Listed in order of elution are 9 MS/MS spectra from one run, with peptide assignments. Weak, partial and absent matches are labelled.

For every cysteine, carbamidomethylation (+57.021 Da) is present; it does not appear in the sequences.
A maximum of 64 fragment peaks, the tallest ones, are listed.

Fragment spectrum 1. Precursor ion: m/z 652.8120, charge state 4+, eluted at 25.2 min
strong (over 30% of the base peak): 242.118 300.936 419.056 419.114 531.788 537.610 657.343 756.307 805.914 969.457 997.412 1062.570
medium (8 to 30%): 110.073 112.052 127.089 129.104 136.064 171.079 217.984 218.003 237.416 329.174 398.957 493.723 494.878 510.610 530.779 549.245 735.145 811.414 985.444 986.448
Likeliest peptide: unassigned

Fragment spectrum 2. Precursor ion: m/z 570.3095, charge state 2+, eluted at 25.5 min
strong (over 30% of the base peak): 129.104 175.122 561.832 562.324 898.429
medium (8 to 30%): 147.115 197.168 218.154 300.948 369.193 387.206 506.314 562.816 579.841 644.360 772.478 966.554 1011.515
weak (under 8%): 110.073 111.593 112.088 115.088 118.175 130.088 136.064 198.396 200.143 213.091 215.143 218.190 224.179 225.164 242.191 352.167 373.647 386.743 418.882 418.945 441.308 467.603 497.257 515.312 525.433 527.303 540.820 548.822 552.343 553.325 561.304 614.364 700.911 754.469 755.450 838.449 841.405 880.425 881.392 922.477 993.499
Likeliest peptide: KIGTTYEEAK
Reliability: 0.90
Ions assigned:
129.104  y1-18
130.088  y1-17
147.115  y1
200.143  y2-18
218.154  y2
224.179  b2-18
225.164  b2-17
242.191  b2
497.257  b9^2
561.304  prec-18^2
841.405  y7
880.425  y8-18
898.429  y8
993.499  b9
1011.515  y9

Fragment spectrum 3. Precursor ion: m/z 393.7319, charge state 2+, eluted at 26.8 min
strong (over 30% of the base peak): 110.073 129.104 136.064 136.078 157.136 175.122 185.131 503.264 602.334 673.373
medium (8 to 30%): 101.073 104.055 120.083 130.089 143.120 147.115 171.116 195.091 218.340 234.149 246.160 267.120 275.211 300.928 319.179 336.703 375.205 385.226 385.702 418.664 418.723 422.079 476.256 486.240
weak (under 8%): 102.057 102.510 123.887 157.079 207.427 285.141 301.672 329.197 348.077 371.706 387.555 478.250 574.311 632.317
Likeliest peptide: IAVQEAR
Reliability: 0.98
Ions assigned:
101.073  imm(Q)
102.057  imm(E)
143.120  int. AV-28
157.136  a2
171.116  int. AV
175.122  y1
185.131  b2
246.160  y2
301.672  y5^2
375.205  y3
486.240  y4-17
503.264  y4
602.334  y5
673.373  y6

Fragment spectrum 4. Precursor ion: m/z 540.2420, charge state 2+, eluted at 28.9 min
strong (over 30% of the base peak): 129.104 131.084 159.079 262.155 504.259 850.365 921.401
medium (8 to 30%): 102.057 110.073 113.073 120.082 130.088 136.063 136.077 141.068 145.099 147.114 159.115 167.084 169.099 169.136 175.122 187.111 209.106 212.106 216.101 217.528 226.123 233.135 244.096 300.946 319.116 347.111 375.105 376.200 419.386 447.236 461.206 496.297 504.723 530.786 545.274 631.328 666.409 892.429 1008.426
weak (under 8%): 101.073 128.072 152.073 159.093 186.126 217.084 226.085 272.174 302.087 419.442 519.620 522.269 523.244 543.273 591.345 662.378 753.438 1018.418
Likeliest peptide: not identified

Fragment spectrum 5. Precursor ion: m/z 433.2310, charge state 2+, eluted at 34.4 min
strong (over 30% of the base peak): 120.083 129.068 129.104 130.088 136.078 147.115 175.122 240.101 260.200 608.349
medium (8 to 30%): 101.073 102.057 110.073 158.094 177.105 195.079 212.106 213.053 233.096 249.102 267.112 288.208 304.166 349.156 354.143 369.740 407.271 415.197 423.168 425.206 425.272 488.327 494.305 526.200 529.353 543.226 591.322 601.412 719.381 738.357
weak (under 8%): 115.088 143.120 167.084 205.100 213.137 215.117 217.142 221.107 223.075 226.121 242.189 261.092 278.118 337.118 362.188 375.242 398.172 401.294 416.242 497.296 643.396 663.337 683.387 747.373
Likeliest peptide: EQNSFLK
Reliability: 0.95
Ions assigned:
101.073  imm(Q)
102.057  a1
120.083  imm(F)
129.104  y1-18
130.088  y1-17
147.115  y1
240.101  b2-18
242.189  y2-18
260.200  y2
349.156  int. NSF
354.143  b3-18
407.271  y3
494.305  y4
591.322  y5-17
608.349  y5
719.381  y6-17

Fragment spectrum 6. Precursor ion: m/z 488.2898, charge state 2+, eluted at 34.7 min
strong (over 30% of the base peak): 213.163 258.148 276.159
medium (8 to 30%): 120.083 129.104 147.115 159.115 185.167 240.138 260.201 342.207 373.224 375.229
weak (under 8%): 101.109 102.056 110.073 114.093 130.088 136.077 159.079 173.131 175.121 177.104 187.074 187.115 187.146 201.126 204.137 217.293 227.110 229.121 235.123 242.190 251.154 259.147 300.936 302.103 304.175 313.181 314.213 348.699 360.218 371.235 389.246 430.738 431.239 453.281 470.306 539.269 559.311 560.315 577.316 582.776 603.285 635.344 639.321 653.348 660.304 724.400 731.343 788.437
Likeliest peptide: unknown

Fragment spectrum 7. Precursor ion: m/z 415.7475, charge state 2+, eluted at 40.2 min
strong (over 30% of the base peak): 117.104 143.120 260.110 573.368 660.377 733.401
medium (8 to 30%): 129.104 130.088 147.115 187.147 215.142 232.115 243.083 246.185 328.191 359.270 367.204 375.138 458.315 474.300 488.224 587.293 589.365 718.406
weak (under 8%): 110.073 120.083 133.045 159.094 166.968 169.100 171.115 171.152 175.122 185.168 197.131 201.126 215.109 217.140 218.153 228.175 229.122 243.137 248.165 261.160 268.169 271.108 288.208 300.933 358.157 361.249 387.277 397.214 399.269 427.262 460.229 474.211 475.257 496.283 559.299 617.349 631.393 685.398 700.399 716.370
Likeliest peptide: GISDAVLR
Reliability: 0.75
Alternative assignments: something unlisted 0.25
Ions assigned:
143.120  a2
171.115  b2
175.122  y1
288.208  y2
387.277  y3
458.315  y4
660.377  y6
Probably mixed in: VCVDLVK [z=2] - y1 147.115, y2 246.185, b2 260.110, y3 359.270, b4 474.211, y4 474.300, y5 573.368, b5 587.293, y6 733.401

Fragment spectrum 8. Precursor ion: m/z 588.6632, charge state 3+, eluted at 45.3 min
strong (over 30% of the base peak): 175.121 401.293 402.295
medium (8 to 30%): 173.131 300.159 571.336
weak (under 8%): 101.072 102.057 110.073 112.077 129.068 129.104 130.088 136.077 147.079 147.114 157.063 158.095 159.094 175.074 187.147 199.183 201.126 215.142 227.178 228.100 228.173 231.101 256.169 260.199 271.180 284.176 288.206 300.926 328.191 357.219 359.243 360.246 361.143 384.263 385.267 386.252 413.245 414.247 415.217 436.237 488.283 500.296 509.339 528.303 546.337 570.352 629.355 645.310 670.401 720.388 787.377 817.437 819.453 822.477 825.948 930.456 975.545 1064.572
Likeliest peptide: LSEEKLNQATNYLIK
Reliability: 0.85
Alternative assignments: something unlisted 0.15
Ions assigned:
101.072  imm(Q)
102.057  imm(E)
129.104  y1-18
130.088  y1-17
136.077  imm(Y)
147.114  y1
173.131  a2
187.147  y3^2
201.126  b2
260.199  y2
817.437  y14-17^2
822.477  y7
825.948  y14^2
1064.572  y9

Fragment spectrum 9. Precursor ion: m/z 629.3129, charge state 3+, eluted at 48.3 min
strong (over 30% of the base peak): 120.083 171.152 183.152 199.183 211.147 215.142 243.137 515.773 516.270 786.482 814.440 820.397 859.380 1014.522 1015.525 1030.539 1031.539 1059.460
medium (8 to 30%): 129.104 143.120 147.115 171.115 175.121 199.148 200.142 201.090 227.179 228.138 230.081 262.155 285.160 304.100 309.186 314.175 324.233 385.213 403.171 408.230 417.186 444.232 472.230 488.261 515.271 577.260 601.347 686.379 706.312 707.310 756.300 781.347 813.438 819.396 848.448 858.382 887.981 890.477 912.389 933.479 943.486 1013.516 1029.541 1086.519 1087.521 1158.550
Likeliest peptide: no reliable match

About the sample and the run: The sample: material: bacterial cells; medium: meat simulation medium; time: exponential growth phase. Protein cleavage by trypsin. Which instrument and fragmentation? Q Exactive HF-X and HCD.